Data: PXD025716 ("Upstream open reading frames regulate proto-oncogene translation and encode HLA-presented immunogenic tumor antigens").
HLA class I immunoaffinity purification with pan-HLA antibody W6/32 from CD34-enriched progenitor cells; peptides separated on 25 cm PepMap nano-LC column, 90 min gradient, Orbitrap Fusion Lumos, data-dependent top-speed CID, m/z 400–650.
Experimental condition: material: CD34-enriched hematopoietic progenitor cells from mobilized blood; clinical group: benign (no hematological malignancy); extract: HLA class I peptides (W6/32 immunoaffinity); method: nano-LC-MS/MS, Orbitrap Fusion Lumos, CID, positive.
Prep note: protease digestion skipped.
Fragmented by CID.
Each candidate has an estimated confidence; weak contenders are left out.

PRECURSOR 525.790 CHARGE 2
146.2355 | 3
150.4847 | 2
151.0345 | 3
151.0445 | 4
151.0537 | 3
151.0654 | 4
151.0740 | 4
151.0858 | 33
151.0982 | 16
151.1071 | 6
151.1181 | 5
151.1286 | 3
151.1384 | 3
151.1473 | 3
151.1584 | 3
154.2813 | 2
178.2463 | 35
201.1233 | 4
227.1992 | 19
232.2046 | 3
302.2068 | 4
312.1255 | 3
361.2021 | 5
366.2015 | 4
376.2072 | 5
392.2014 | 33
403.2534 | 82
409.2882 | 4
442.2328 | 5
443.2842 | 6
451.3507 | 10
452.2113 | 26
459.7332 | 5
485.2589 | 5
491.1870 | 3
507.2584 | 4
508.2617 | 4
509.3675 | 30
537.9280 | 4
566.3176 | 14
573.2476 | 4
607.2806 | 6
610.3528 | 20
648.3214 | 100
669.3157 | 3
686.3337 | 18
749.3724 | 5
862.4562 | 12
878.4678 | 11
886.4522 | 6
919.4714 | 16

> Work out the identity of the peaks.
302.2068  y3
403.2534  y4
485.2589  b4
566.3176  y5
648.3214  b5
749.3724  b6
862.4562  b7
919.4714  b8

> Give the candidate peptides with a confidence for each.
EEILYTLGL - almost certain

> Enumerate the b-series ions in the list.
b4, b5, b6, b7 and b8.